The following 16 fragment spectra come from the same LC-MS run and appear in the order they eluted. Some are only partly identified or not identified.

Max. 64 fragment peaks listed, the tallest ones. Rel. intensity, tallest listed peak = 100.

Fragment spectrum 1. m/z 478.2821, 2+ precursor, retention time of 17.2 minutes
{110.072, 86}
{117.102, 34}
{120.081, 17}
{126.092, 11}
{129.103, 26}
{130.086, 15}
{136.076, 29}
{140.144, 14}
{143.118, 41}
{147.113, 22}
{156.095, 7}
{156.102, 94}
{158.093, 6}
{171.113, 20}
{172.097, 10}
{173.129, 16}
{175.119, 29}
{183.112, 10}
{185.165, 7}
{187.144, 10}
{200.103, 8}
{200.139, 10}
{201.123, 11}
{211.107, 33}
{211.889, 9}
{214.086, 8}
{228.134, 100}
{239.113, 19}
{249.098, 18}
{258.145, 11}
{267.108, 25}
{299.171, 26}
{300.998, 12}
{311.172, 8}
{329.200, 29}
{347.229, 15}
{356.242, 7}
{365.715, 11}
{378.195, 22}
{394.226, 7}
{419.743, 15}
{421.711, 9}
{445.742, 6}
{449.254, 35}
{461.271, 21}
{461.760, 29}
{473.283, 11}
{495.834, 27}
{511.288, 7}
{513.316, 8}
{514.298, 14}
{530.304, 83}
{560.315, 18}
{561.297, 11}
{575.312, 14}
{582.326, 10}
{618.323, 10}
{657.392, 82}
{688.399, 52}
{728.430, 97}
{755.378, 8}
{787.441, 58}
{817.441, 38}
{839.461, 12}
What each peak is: {"y1": 147.113, "y2": 347.229, "y3": 461.271, "y5": 657.392, "y5²⁺": 329.200, "y6": 728.430, "b2": 228.134, "b3": 299.171, "y1-H2O": 129.103, "y1-NH3": 130.086, "y7-NH3": 839.461, "b2-NH3": 211.107, "a2": 200.139, "internal-PVN": 311.172, "internal-PVNK(+72.02)": 511.288}
Candidates, best first:
#1 VQAPVNK(+72.02)K	fairly confident
Modifications: lactylation on K7; Chemical formula: C42H74N12O13; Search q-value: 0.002; Order not fixed by the main ion series: V1-Q2, P4-V5

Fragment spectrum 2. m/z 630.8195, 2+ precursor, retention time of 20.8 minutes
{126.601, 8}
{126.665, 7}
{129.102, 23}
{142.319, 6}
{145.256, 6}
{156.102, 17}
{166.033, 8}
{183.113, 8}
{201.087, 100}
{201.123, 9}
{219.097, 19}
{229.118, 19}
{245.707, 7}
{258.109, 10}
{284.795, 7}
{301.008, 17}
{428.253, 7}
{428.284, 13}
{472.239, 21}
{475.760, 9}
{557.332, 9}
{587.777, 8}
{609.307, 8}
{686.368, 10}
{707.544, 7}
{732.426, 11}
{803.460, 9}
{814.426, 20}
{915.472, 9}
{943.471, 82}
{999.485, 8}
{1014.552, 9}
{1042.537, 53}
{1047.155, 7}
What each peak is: {"y2": 219.097, "b3": 428.284, "b4": 557.332, "b5": 686.368, "b6": 814.426, "b7": 943.471, "b7²⁺": 472.239, "b8": 1042.537, "y2-H2O": 201.087, "a7": 915.472, "internal-EV-CO": 201.123, "internal-EV": 229.118, "internal-EQ": 258.109}
Candidates, best first:
#1 KVK(+72.02)EEQEVEA	leaning
#2 K(+72.02)VKEEQEVEA	doubtful
Protein: Troponin I (LOC113207274, A0A6J1SJN2)

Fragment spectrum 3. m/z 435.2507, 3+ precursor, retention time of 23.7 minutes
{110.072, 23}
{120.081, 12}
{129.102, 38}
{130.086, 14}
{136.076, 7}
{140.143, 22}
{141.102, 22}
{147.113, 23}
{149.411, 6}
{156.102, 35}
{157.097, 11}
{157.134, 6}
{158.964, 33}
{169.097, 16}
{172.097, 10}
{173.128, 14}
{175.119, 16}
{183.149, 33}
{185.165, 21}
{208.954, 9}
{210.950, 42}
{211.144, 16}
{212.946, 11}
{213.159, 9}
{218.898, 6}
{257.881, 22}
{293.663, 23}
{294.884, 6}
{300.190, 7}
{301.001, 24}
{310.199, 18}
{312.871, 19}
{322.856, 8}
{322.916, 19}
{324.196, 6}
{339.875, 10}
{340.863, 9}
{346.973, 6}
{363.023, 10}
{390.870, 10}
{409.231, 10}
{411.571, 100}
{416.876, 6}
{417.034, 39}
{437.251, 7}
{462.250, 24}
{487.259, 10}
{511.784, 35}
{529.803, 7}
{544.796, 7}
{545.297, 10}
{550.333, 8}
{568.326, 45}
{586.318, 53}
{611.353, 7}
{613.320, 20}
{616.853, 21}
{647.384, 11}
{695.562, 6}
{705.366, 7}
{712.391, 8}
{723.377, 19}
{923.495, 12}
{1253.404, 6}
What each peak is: {"y1": 147.113, "y5": 586.318, "y5²⁺": 293.663, "y6": 723.377, "y7": 923.495, "y7²⁺": 462.250, "y8²⁺": 511.784, "y9²⁺": 568.326, "y10²⁺": 616.853, "y10³⁺": 411.571, "b2": 169.097, "y1-H2O": 129.102, "y1-NH3": 130.086, "y6-H2O": 705.366, "a2": 141.102, "internal-VK(+72.02)H": 437.251, "internal-IVK(+72.02)H": 550.333, "internal-PIVK(+72.02)H": 647.384, "imm(H)": 110.072}
Candidates, best first:
#1 APIVK(+72.02)HPDNLK	fairly confident
Modifications: lactylation on K5; Chemical formula: C59H98N16O17; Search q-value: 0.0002; Order not fixed by the main ion series: P7-L10

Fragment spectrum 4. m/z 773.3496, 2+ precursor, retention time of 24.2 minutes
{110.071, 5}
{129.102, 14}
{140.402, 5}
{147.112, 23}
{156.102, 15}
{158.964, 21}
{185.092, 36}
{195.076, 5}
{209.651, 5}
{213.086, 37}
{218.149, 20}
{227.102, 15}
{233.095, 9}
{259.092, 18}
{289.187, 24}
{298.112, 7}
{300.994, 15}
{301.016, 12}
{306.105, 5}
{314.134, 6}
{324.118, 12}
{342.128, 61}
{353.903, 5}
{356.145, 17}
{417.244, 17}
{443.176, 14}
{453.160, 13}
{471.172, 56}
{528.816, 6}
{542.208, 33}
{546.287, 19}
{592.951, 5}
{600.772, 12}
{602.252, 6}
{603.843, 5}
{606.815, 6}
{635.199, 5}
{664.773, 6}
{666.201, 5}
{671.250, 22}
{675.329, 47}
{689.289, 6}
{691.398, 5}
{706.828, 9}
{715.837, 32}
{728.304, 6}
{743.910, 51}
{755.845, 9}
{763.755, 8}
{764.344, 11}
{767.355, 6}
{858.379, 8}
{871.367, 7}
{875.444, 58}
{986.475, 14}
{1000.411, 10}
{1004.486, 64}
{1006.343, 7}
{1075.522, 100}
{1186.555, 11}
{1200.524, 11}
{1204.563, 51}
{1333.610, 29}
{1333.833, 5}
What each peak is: {"y1": 147.112, "y2": 218.149, "y3": 289.187, "y4": 417.244, "y5": 546.287, "y6": 675.329, "y7": 875.444, "y8": 1004.486, "y9": 1075.522, "y10": 1204.563, "y11": 1333.610, "y12²⁺": 715.837, "b2": 213.086, "b3": 342.128, "b4": 471.172, "b5": 542.208, "b6": 671.250, "b7": 871.367, "b8": 1000.411, "b11²⁺": 664.773, "y1-H2O": 129.102, "y8-H2O": 986.475, "y10-H2O": 1186.555, "y12-H2O²⁺": 706.828, "b2-H2O": 195.076, "b3-H2O": 324.118, "b4-H2O": 453.160, "a2": 185.092, "a3": 314.134, "a4": 443.176, "precursor-H2O²⁺": 764.344, "internal-PE": 227.102, "internal-EE": 259.092, "internal-PEE": 356.145}
Candidates, best first:
#1 DPEEAEK(+72.02)EEQAAK	fairly confident
Modifications: lactylation on K7; Chemical formula: C63H100N16O29; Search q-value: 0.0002; Order not fixed by the main ion series: none

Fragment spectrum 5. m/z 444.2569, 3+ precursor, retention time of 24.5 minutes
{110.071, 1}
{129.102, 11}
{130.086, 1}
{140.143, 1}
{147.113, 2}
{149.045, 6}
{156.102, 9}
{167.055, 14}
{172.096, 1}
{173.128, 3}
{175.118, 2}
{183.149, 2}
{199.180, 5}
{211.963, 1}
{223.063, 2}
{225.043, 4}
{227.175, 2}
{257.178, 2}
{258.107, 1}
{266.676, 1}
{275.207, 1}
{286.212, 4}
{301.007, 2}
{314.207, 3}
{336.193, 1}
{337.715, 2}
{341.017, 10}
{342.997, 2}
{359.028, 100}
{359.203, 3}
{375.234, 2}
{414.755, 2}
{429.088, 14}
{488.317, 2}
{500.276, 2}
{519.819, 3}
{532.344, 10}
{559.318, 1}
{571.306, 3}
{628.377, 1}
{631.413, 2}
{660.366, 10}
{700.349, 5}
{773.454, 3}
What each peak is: {"y1": 147.113, "y2": 275.207, "y5": 532.344, "y5²⁺": 266.676, "y6": 631.413, "b2": 314.207, "b4": 571.306, "b5": 700.349, "y1-H2O": 129.102, "y1-NH3": 130.086, "y9-H2O²⁺": 500.276, "a1": 173.128, "a2": 286.212}
Candidates, best first:
#1 K(+72.02)LEQEVSGLKK	tentative

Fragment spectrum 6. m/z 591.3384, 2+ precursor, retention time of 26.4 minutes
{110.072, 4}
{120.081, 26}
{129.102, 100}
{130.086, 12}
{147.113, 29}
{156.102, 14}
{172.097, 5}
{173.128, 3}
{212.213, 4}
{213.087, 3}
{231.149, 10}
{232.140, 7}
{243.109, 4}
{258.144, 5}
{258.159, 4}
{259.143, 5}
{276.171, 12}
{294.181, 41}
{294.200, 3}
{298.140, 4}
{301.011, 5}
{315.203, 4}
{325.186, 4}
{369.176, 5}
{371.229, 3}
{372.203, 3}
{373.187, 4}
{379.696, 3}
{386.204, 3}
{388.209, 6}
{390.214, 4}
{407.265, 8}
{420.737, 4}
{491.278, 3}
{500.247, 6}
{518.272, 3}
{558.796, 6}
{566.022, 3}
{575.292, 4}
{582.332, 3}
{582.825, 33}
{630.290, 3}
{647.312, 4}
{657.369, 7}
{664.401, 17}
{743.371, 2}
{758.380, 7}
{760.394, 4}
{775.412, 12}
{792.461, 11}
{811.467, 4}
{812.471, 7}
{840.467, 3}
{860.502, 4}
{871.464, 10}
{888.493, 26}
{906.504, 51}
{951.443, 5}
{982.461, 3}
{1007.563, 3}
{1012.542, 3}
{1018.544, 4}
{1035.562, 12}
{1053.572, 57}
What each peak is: {"y1": 147.113, "y2": 294.181, "y3": 407.265, "y5": 664.401, "y6": 792.461, "y7": 906.504, "y8": 1053.572, "b2": 276.171, "b3": 390.214, "b4": 518.272, "b5": 575.292, "b6": 775.412, "b6²⁺": 388.209, "b7": 888.493, "b8": 1035.562, "y1-H2O": 129.102, "y1-NH3": 130.086, "b2-H2O": 258.159, "b2-NH3": 259.143, "b3-H2O": 372.203, "b3-NH3": 373.187, "b6-NH3": 758.380, "b6-NH3²⁺": 379.696, "b7-NH3": 871.464, "b8-NH3": 1018.544, "a7": 860.502, "a8": 1007.563, "precursor-H2O²⁺": 582.332, "precursor-NH3²⁺": 582.825, "internal-NQ": 243.109, "internal-GK(+72.02)": 258.144, "internal-GK(+72.02)I": 371.229, "internal-QGK(+72.02)": 386.204, "internal-NQGK(+72.02)": 500.247, "imm(F)": 120.081}
Candidates, best first:
#1 KFNQGK(+72.02)IFK	fairly confident
Modifications: lactylation on K6; Chemical formula: C56H88N14O14; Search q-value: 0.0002; Order not fixed by the main ion series: none

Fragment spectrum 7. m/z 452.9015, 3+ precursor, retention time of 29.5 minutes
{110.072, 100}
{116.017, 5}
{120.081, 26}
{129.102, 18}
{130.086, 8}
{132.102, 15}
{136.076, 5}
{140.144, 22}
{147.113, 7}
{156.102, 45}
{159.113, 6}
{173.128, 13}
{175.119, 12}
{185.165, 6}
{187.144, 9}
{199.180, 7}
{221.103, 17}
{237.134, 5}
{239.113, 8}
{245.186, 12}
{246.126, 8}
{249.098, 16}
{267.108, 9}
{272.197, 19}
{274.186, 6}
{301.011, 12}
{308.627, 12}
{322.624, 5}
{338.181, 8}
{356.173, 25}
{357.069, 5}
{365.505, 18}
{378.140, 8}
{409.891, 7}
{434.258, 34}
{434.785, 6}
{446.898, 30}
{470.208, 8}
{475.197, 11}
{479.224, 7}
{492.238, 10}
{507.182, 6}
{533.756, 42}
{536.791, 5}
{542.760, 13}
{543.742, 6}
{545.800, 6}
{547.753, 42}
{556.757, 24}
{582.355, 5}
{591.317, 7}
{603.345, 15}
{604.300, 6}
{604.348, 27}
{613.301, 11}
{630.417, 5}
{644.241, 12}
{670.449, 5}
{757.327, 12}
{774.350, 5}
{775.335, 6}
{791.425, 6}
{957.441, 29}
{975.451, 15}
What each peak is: {"y1": 132.102, "y2": 245.186, "y4": 582.355, "y8²⁺": 545.800, "b2": 267.108, "b6": 775.335, "b7": 975.451, "b8²⁺": 556.757, "b9²⁺": 613.301, "y8-H2O²⁺": 536.791, "b2-H2O": 249.098, "b3-H2O": 378.140, "b4-H2O": 507.182, "b5-H2O": 644.241, "b5-H2O²⁺": 322.624, "b6-H2O": 757.327, "b7-H2O": 957.441, "b7-H2O²⁺": 479.224, "b8-H2O²⁺": 547.753, "b9-H2O²⁺": 604.300, "a2": 239.113, "precursor-H2O³⁺": 446.898, "internal-K(+72.02)H": 338.181, "imm(H)": 110.072}
Candidates, best first:
#1 EHEEHLK(+72.02)HLL	fairly confident
Modifications: lactylation on K7; Chemical formula: C60H93N17O19; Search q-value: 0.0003; Protein: Uncharacterized protein LOC113202931 (LOC113202931, A0A6J1RWG4); Order not fixed by the main ion series: E1-H2, E3-L6

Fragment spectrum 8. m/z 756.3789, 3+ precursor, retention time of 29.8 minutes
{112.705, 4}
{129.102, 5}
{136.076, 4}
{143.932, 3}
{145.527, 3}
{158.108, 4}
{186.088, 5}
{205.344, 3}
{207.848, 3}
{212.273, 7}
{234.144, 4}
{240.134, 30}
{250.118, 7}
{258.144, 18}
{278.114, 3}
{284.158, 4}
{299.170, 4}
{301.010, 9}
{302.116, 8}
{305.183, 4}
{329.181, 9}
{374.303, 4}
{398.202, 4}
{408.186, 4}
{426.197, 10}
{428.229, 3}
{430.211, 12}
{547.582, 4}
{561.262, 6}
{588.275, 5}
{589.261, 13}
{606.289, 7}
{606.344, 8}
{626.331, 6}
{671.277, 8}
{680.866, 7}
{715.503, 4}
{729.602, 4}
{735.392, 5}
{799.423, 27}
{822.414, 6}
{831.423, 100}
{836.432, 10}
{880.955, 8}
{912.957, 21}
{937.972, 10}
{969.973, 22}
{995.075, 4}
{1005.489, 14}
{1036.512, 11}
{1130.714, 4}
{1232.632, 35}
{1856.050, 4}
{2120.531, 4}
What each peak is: {"y2": 234.144, "y3": 305.183, "y5": 606.344, "y6": 735.392, "y7": 836.432, "y9": 1036.512, "y11": 1232.632, "y12²⁺": 680.866, "y15²⁺": 831.423, "y16²⁺": 912.957, "y17²⁺": 969.973, "y18²⁺": 1005.489, "b3": 258.144, "b4": 329.181, "b6": 606.289, "y1-H2O": 129.102, "y15-CH4SO²⁺": 799.423, "y15-H2O²⁺": 822.414, "y16-CH4SO²⁺": 880.955, "y17-CH4SO²⁺": 937.972, "b3-H2O": 240.134, "b5-NH3": 426.197, "b6-H2O": 588.275, "b6-NH3": 589.261, "internal-AN": 186.088, "internal-NY-CO": 250.118, "internal-NY": 278.114, "internal-LAN": 299.170, "internal-PGM(+15.99)": 302.116, "internal-PGM(+15.99)K": 430.211, "internal-PGM(+15.99)KPV": 626.331, "imm(Y)": 136.076}
Candidates, best first:
#1 GSLANYPGM(+15.99)KPVAETETK(+72.02)ASK	leaning

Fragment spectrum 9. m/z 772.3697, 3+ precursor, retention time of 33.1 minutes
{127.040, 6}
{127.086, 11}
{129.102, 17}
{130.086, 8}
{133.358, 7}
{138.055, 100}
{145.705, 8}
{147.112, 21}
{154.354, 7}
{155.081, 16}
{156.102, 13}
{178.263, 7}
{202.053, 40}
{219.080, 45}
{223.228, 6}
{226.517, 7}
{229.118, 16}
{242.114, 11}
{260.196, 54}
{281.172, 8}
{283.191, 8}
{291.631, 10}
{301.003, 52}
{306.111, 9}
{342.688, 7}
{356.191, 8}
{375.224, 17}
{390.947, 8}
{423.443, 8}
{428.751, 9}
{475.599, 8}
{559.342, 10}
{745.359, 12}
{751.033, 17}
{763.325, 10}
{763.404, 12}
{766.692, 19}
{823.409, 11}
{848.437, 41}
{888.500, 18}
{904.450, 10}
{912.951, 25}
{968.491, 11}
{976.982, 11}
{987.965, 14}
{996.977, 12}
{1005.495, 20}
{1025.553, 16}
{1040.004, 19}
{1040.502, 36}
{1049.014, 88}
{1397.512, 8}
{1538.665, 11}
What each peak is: {"y1": 147.112, "y2": 260.196, "y3": 375.224, "y5": 559.342, "y8": 888.500, "y9": 1025.553, "y15²⁺": 848.437, "y16²⁺": 912.951, "y17²⁺": 976.982, "y18²⁺": 1005.495, "y19²⁺": 1049.014, "b2": 219.080, "b3": 306.111, "y1-H2O": 129.102, "y1-NH3": 130.086, "y16-NH3²⁺": 904.450, "y18-NH3²⁺": 996.977, "y19-H2O²⁺": 1040.004, "y19-NH3²⁺": 1040.502, "b2-CH4SO": 155.081, "b3-CH4SO": 242.114, "precursor-CH4SO³⁺": 751.033, "precursor-NH3³⁺": 766.692, "internal-ID": 229.118}
Candidates, best first:
#1 AM(+15.99)SGQEGNNGQK(+72.02)HSEIAIDLK	leaning

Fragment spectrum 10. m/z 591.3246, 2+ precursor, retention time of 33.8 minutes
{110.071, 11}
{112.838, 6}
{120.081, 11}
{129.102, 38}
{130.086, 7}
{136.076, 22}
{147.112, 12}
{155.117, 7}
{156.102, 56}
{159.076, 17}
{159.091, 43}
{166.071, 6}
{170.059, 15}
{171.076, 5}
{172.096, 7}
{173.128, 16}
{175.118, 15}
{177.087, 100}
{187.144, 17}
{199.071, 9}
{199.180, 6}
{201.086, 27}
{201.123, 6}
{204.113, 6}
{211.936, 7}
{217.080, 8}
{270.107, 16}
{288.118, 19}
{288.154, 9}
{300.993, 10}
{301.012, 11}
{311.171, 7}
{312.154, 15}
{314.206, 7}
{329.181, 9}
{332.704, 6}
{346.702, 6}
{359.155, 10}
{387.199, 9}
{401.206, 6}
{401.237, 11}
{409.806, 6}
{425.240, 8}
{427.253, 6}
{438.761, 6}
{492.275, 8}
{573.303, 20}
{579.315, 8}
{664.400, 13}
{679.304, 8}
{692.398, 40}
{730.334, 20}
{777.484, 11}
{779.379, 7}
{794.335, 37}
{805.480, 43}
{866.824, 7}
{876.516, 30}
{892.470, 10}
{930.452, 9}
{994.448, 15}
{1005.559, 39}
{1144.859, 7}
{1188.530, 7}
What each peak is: {"y2": 177.087, "b4": 579.315, "b5": 692.398, "b5²⁺": 346.702, "b6": 805.480, "b7": 876.516, "b7²⁺": 438.761, "b8": 1005.559, "y2-H2O": 159.076, "y3-H2O": 288.118, "y4-H2O": 359.155, "a5": 664.400, "a6": 777.484, "internal-IAES": 401.206, "internal-SK(+72.02)I": 401.237, "internal-IIAE": 427.253, "imm(Y)": 136.076}
Candidates, best first:
#1 KYSK(+72.02)IIAESA	fairly confident
Modifications: lactylation on K4; Chemical formula: C53H88N12O18; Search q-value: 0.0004; Order not fixed by the main ion series: K1-K4, S9-A10

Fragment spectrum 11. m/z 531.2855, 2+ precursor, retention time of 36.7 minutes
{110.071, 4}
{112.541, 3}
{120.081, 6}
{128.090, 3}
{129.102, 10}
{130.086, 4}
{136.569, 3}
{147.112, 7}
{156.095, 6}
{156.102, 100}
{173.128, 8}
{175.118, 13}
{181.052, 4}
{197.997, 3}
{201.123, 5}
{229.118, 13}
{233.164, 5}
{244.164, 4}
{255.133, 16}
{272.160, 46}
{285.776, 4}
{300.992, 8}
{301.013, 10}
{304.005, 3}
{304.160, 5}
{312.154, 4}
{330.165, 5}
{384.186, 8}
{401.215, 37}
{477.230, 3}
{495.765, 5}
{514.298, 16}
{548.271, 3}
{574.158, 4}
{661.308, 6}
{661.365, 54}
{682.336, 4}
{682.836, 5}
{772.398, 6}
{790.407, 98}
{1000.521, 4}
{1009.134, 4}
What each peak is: {"y1": 175.118, "y2": 304.160, "y3": 401.215, "y4": 514.298, "y6": 790.407, "y7²⁺": 495.765, "b2": 272.160, "b4": 548.271, "y3-NH3": 384.186, "y6-H2O": 772.398, "b2-NH3": 255.133, "a2": 244.164, "internal-K(+72.02)E-H2O": 312.154, "internal-K(+72.02)E": 330.165, "internal-K(+72.02)EF": 477.230, "imm(F)": 120.081}
Candidates, best first:
#1 AK(+72.02)EFLPER	fairly confident
Modifications: lactylation on K2; Chemical formula: C48H76N12O15; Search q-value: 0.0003; Order not fixed by the main ion series: E3-F4

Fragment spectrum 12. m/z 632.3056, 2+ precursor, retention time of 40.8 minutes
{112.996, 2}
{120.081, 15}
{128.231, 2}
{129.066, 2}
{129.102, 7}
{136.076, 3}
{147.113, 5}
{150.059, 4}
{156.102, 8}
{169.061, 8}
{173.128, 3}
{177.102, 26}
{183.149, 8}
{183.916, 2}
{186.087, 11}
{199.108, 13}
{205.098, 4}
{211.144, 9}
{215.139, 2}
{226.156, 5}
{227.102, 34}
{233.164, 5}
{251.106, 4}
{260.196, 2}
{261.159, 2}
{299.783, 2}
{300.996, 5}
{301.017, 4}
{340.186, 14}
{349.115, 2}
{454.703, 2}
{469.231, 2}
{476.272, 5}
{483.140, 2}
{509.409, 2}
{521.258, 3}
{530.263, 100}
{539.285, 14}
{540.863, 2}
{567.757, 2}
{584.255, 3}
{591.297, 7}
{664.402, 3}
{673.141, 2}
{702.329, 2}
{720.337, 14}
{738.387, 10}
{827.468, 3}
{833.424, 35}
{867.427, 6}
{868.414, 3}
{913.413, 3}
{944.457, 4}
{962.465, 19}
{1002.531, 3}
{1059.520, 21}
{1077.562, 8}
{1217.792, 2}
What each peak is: {"y1": 147.113, "y3": 476.272, "y4": 591.297, "y5": 720.337, "y6": 833.424, "y7": 962.465, "y8": 1059.520, "y8²⁺": 530.263, "b2": 205.098, "y1-H2O": 129.102, "y5-H2O": 702.329, "y7-H2O": 944.457, "y8-H2O²⁺": 521.258, "a2": 177.102, "internal-PE-CO": 199.108, "internal-PE": 227.102, "internal-PEI": 340.186, "internal-PEIE": 469.231, "internal-PEIED": 584.255, "imm(F)": 120.081}
Candidates, best first:
#1 GFPEIEDK(+72.02)EK	fairly confident
Modifications: lactylation on K8; Chemical formula: C56H86N12O21; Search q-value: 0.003; Protein: transketolase (LOC113216888, A0A6J1TID0); Order not fixed by the main ion series: G1-F2, K8-E9

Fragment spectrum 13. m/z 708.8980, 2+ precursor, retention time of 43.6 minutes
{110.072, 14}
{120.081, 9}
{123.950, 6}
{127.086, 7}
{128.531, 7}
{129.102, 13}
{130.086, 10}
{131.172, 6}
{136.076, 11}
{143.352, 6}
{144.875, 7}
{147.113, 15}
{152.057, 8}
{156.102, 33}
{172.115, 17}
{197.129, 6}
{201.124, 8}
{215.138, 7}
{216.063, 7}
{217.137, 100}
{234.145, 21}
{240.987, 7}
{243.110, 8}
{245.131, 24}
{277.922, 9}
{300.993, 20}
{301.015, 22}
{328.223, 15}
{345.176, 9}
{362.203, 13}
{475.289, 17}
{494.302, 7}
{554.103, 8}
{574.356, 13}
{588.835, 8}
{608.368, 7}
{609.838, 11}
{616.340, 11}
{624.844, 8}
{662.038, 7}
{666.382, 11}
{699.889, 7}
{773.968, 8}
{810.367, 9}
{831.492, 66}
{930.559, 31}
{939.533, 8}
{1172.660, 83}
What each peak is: {"y1": 147.113, "y2": 234.145, "y3": 362.203, "y4": 475.289, "y5": 574.356, "y7": 831.492, "y8": 930.559, "y11": 1172.660, "b2": 245.131, "y1-H2O": 129.102, "y1-NH3": 130.086, "y3-NH3": 345.176, "a2": 217.137, "precursor-H2O²⁺": 699.889, "internal-GGQ": 243.110}
Candidates, best first:
#1 MIGGQVGK(+72.02)VLQSK	fairly confident
Modifications: lactylation on K8; Chemical formula: C61H109N17O19S; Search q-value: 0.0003; Order not fixed by the main ion series: M1-I2, G3-Q5, G7-K8

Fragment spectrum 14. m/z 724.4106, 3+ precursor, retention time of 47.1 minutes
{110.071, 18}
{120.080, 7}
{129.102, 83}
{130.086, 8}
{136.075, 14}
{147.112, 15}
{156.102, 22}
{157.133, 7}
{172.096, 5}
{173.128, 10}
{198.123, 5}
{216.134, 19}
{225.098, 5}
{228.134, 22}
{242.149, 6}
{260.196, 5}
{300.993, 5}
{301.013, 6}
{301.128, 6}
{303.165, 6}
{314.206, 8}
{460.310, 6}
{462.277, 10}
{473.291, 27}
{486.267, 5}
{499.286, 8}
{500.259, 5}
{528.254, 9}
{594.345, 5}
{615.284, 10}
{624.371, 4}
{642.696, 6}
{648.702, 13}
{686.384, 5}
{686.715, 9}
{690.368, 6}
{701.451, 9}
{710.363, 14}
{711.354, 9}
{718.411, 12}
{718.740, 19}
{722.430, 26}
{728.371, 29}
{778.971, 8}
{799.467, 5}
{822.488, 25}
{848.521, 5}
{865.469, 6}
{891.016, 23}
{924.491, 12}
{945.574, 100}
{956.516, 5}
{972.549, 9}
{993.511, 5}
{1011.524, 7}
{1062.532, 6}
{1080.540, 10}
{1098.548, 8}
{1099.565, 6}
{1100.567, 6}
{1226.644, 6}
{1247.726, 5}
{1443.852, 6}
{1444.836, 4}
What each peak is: {"y1": 147.112, "y2": 260.196, "y3": 460.310, "y5": 701.451, "y6": 848.521, "y7": 945.574, "y7²⁺": 473.291, "y10": 1247.726, "y10²⁺": 624.371, "y12": 1443.852, "y12²⁺": 722.430, "y13²⁺": 778.971, "y14²⁺": 822.488, "y15²⁺": 891.016, "y15³⁺": 594.345, "y16²⁺": 972.549, "y16³⁺": 648.702, "y17³⁺": 686.715, "b2": 228.134, "b4": 528.254, "b5": 615.284, "b6": 728.371, "b8": 924.491, "b9": 1011.524, "b10": 1098.548, "b11": 1226.644, "b16²⁺": 956.516, "y1-H2O": 129.102, "y1-NH3": 130.086, "b6-H2O": 710.363, "b9-H2O": 993.511, "b10-H2O": 1080.540, "a4": 500.259, "precursor-H2O³⁺": 718.411, "precursor-NH3³⁺": 718.740, "internal-SK-H2O": 198.123, "internal-SK": 216.134, "internal-HS": 225.098, "internal-QI": 242.149, "internal-YH": 301.128, "internal-SSK": 303.165, "internal-IK(+72.02)": 314.206, "internal-PFQI": 486.267, "internal-PVSSK": 499.286, "internal-PFQIK(+72.02)": 686.384, "internal-PFQIK(+72.02)L": 799.467, "imm(H)": 110.071, "imm(F)": 120.080, "imm(Y)": 136.075}
Candidates, best first:
#1 LNYHSLPVSSKPFQIK(+72.02)LK	fairly confident
Modifications: lactylation on K16; Chemical formula: C102H163N25O27; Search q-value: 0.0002; Order not fixed by the main ion series: P7-V8, Q14-I15

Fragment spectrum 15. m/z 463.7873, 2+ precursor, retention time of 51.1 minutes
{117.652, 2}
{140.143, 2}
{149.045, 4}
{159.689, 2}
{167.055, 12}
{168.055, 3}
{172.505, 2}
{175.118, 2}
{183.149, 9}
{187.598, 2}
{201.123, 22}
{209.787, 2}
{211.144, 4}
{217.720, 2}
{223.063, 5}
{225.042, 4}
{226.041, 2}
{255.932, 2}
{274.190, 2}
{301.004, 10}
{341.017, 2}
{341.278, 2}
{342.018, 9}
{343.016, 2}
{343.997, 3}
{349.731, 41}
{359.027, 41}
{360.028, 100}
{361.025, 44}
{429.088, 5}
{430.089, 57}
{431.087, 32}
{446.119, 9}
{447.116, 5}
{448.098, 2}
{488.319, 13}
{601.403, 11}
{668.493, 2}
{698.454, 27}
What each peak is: {"y1": 175.118, "y3": 488.319, "y4": 601.403, "y5": 698.454, "y5²⁺": 349.731, "a2": 201.123}
Candidates, best first:
#1 DLPILK(+72.02)R	fairly confident
Modifications: lactylation on K6; Chemical formula: C42H75N11O12; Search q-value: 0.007; Protein: ATP-dependent DNA helicase PIF3 (KUF71_010863, A0AAE1LJ70); Order not fixed by the main ion series: D1-L2, L5-K6

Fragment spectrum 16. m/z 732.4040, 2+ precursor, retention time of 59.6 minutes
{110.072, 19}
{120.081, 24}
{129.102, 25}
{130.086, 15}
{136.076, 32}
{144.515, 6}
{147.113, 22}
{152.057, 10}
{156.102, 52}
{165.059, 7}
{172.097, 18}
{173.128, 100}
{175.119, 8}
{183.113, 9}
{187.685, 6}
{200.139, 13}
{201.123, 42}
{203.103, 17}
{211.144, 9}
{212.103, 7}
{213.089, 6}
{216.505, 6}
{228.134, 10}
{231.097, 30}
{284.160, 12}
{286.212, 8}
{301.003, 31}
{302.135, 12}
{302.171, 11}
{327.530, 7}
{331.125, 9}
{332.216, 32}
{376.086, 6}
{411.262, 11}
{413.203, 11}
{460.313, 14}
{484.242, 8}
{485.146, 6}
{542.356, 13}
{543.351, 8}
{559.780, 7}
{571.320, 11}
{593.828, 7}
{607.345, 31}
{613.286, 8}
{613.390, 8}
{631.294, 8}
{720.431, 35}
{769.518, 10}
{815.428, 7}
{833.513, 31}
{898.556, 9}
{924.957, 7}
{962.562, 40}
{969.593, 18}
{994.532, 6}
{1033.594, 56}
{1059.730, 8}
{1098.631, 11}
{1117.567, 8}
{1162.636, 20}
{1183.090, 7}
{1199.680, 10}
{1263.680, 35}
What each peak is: {"y1": 147.113, "y3": 460.313, "y4": 607.345, "y5": 720.431, "y6": 833.513, "y7": 962.562, "y8": 1033.594, "y9": 1162.636, "y10": 1263.680, "b2": 201.123, "b3": 302.171, "b6": 631.294, "y1-H2O": 129.102, "y1-NH3": 130.086, "y4-CH4SO": 543.351, "y6-CH4SO": 769.518, "y7-CH4SO": 898.556, "y8-CH4SO": 969.593, "y10-CH4SO": 1199.680, "b2-H2O": 183.113, "b3-H2O": 284.160, "b4-H2O": 413.203, "b5-H2O": 484.242, "b6-H2O": 613.286, "a2": 173.128, "internal-TE-CO": 203.103, "internal-TE-H2O": 213.089, "internal-TE": 231.097, "internal-TEA": 302.135}
Candidates, best first:
#1 SITEAELLM(+15.99)K(+72.02)LK	leaning

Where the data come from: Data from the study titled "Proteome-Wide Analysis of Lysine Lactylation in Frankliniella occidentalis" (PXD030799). The sample under study is from Frankliniella sp. BIOUG14947-G11. Conditions of this sample: material: whole insect; extract: anti-lactyllysine immunoaffinity enrichment. Digestion protease: trypsin. Fragment spectra were generated by HCD and measured on Q Exactive HF.